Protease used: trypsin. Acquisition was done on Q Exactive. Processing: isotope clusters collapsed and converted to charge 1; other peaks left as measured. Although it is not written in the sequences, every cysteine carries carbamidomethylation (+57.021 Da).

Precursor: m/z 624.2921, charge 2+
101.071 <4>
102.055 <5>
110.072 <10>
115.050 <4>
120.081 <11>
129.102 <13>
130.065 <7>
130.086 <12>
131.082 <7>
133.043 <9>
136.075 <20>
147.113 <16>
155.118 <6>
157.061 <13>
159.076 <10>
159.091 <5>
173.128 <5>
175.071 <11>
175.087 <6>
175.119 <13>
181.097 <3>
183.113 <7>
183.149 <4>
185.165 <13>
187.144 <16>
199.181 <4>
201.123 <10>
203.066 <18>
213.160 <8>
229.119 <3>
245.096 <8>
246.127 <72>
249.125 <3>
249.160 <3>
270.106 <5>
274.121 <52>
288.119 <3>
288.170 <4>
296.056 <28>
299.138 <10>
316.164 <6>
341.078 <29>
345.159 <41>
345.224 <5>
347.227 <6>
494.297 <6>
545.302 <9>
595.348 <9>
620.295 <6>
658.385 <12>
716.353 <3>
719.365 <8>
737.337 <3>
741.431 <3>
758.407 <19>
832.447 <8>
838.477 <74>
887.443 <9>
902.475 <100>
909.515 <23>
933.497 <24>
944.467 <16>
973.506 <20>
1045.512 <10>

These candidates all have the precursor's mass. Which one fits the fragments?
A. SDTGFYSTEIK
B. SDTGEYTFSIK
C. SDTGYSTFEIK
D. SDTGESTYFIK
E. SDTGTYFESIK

Option B.

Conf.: 99%
Explained peaks: 136.075 Y immonium, 758.407 y6, 203.066 b2, 944.467 y8, 147.113 y1, 129.102 y1-H2O, 130.086 y1-NH3, 175.071 a2, 120.081 F immonium, 1045.512 y9, 887.443 y7, 595.348 y5, 347.227 y3, 494.297 y4, 102.055 E immonium